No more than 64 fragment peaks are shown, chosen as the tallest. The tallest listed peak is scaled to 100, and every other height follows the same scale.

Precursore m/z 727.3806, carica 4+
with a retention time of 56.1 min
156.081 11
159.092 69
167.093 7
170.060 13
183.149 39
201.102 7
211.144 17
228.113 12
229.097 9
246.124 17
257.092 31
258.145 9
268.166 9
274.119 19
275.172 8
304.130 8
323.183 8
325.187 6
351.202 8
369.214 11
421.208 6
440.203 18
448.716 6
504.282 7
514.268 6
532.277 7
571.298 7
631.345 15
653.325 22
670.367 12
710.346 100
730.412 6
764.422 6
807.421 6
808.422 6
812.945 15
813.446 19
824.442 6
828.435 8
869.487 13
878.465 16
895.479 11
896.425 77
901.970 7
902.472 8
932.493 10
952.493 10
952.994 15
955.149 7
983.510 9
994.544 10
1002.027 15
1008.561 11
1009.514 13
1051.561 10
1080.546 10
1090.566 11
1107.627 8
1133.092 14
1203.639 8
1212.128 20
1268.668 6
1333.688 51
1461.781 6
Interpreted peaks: y2 +QK at 275.172, y6 at 653.325, y7 +G at 710.346, y8 +W at 896.425, y8²⁺ at 448.716, y9 +I at 1009.514, y10 +A at 1080.546, y13 +PGV at 1333.688, y14 +K at 1461.781, y15²⁺ +H(cam) at 828.435, y16²⁺ +F at 901.970, y17²⁺ +T at 952.493, y18²⁺ +V at 1002.027, y19²⁺ +V at 1051.561, y20²⁺ +Y at 1133.092, y22²⁺ +GT at 1212.128, y22³⁺ at 808.422, y23²⁺ +L at 1268.668, y24³⁺ +P at 878.465, b2 +WS at 274.119, y2-NH3 at 258.145, y8-NH3²⁺ at 440.203, b19-NH3²⁺ at 1090.566, a2 at 246.124, PL-CO internal at 183.149, PL internal at 211.144, PLG internal at 268.166, H(cam)K internal at 323.183, PGVA internal at 325.187, PLGT internal at 369.214, GTYV internal at 421.208, PLGTY internal at 532.277, TFH(cam)K internal at 571.298, PLGTYV internal at 631.345, imm(W) at 159.092, y16²⁺ isotope at 902.472, y17²⁺ isotope at 952.994
First choice: WSPLGTYVVTFH(cam)KPGVAIWGGSSFQK, 75%; alternatively WSPLGTYVVTFHK(cam)PGVAIWGGSSFQK, 10%
Positional isomers that this scan does not fully resolve.
Taxon: Drosophila melanogaster
Observed mass: 2905.493 Da

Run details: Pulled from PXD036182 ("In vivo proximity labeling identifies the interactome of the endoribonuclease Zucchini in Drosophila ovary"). Species sampled: Drosophila melanogaster. Sample conditions: material: ovary; genotype: transgenic Zucchini-TurboID; treatment: bait: Zucchini-TurboID; extract: streptavidin-enriched biotinylated peptides. The peptides come from proteins digested with trypsin. These are HCD spectra acquired on Orbitrap Eclipse.